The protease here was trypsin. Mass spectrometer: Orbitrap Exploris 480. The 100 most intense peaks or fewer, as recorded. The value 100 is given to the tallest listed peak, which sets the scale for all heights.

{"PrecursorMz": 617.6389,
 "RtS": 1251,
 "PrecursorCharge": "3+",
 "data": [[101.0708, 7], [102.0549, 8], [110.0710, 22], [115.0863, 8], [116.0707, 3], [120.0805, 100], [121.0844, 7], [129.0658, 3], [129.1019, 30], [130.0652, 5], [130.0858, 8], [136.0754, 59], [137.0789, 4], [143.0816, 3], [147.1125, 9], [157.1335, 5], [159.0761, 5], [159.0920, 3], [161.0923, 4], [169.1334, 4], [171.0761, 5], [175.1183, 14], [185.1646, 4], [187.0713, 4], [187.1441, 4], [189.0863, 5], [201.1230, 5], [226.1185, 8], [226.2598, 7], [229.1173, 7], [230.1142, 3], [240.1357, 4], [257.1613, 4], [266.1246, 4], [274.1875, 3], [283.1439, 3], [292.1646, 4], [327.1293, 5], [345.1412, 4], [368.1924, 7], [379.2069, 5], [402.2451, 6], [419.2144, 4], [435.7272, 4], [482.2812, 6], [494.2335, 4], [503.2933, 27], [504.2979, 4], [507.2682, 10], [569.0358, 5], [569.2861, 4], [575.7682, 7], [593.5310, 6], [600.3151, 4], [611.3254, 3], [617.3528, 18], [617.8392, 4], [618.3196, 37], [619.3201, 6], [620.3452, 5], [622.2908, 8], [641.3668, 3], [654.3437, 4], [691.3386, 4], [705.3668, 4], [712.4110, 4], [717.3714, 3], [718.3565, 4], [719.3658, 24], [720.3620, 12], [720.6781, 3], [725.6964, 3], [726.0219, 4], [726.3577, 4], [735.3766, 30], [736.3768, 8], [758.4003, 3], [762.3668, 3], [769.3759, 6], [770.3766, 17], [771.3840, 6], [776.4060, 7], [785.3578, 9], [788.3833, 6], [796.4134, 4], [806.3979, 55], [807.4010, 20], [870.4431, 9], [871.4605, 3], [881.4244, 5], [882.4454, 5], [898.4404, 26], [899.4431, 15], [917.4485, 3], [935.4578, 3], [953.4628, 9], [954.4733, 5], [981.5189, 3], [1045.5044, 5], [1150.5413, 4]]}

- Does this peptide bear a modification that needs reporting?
  No.

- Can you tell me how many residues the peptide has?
  A total of 16 residues.

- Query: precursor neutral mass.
  (m/z − 1.00728) × 3 = 1849.895 Da.

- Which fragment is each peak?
  101.0708 [Imm-Q] | 110.0710 [Imm-H] | 120.0805 [Imm-F] | 121.0844 [Imm-F isotope] | 129.0658 [int GA] | 136.0754 [Imm-Y] | 137.0789 [Imm-Y isotope] | 161.0923 [int ST-CO] | 171.0761 [int ST-H2O] | 175.1183 [y1] | 189.0863 [int ST] | 201.1230 [int LD-CO] | 229.1173 [int LD] | 230.1142 [int TQ] | 257.1613 [y2-NH3] | 266.1246 [int HQ] | 274.1875 [y2] | 327.1293 [int DTQ-H2O] | 345.1412 [int DTQ] | 368.1924 [b7 2+] | 379.2069 [b4] | 402.2451 [y3] | 494.2335 [int HQLD] | 503.2933 [y4] | 504.2979 [y4 isotope] | 507.2682 [b5] | 600.3151 [y5-H2O] | 620.3452 [b6] | 717.3714 [b7-H2O] | 718.3565 [b7-NH3] | 719.3658 [y6] | 735.3766 [b7] | 736.3768 [b7 isotope] | 788.3833 [y7-H2O] | 806.3979 [y7] | 807.4010 [y7 isotope] | 870.4431 [a8] | 898.4404 [b8] | 899.4431 [b8 isotope] | 935.4578 [y8-H2O] | 953.4628 [y8] | 954.4733 [y8 isotope] | 1045.5044 [b9]

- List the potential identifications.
  - LGAHQLDYFSTDTQVR, probability 99%

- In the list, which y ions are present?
  y1, y2, y3, y4, y6, y7 and y8.

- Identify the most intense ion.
  m/z 120.0805 is labelled Imm-F, which refers to the immonium ion of phenylalanine.

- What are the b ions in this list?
  b4, b5, b6, b7, b8 and b9.

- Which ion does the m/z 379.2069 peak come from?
  What appears at m/z 379.2069 is b4, namely the first 4 residues (LGAH), charge 1+.